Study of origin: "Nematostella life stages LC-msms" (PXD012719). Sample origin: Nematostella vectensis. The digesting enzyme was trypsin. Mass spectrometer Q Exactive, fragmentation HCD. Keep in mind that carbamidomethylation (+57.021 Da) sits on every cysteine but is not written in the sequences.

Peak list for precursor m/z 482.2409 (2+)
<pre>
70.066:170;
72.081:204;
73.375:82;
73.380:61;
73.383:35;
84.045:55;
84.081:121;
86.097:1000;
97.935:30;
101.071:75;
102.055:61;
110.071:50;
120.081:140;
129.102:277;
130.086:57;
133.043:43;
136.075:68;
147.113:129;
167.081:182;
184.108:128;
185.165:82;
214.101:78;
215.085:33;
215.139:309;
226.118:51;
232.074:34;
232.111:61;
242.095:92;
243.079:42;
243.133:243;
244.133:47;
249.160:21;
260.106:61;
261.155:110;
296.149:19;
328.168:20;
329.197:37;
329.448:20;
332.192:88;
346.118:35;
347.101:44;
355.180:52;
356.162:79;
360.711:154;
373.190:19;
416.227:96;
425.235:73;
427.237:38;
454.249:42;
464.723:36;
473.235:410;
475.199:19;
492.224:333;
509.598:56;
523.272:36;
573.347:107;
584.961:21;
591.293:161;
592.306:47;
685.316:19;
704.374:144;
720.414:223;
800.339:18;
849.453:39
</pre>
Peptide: QMLVCANK
Reliability: 99%
Mods: only the fixed ones
Theoretical neutral mass: 962.4678 Da
Explained intensity: 57%
Bonds covered: 6 of 7
Fragment assignments:
mz,ion
72.081,Imm-V
84.045,Imm-Q-NH3
84.081,Imm-K-NH3
86.097,Imm-L/I
101.071,a1
129.102,y1-H2O
130.086,y1-NH3
133.043,Imm-C(cam)
147.113,y1
232.074,int CA
232.111,a2
242.095,b2-H2O
243.079,b2-NH3
260.106,b2
261.155,y2
296.149,y5++
332.192,y3
346.118,int CAN
355.180,b3-H2O
356.162,b3-NH3
373.190,b3
454.249,b4-H2O
473.235,precursor-H2O++
475.199,y4-NH3
492.224,y4
591.293,y5
685.316,b6-H2O
704.374,y6
800.339,b7-NH3